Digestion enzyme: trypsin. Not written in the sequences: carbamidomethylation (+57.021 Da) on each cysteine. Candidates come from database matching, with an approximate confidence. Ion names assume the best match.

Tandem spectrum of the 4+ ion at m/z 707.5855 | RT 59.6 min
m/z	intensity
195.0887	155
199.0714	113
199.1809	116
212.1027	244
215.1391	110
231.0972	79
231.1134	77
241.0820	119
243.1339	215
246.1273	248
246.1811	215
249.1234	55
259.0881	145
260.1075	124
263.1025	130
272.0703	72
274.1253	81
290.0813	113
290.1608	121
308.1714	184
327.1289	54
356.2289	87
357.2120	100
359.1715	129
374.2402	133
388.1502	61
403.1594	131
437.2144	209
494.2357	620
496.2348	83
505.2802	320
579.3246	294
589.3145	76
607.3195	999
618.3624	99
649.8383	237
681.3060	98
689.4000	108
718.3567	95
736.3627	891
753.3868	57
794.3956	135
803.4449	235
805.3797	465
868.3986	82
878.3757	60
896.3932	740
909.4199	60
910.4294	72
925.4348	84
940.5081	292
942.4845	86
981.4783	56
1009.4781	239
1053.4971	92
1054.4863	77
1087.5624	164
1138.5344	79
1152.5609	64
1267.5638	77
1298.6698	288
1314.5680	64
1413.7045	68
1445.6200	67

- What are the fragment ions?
  246.1811 = y2 +VK; 374.2402 = y3 +Q; 505.2802 = y4 +M; 618.3624 = y5 +I; 689.4000 = y6 +A; 803.4449 = y7 +N; 940.5081 = y8 +H; 1087.5624 = y9 +F; 1298.6698 = y11 +PN; 649.8383 = y11²⁺; 1413.7045 = y12 +D; 195.0887 = b2 +HG; 308.1714 = b3 +I; 437.2144 = b4 +E; 494.2357 = b5 +G; 607.3195 = b6 +I; 736.3627 = b7 +E; 896.3932 = b8 +C; 1009.4781 = b9 +L; 1267.5638 = b11 +EE; 356.2289 = y3-H2O; 357.2120 = y3-NH3; 290.1608 = b3-H2O; 589.3145 = b6-H2O; 718.3567 = b7-H2O; 878.3757 = b8-H2O; 496.2348 = b9-H2O²⁺; 579.3246 = a6; 868.3986 = a8; 981.4783 = a9; 212.1027 = int. PN; 215.1391 = int. IE-CO; 231.0972 = int. EE-CO; 241.0820 = int. EE-H2O; 243.1339 = int. IE; 246.1273 = int. CL-CO; 259.0881 = int. EE; 260.1075 = int. MQ; 263.1025 = int. FD; 272.0703 = int. EC-H2O; 274.1253 = int. CL; 290.0813 = int. EC; 327.1289 = int. DPN; 359.1715 = int. PNF; 403.1594 = int. IEC; 681.3060 = int. PNFHNA

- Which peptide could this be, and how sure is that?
  HGIEGIECLEEFDPNFHNAIMQVK (0.99)

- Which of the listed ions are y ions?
  y2, y3, y4, y5, y6, y7, y8, y9, y11 and y12.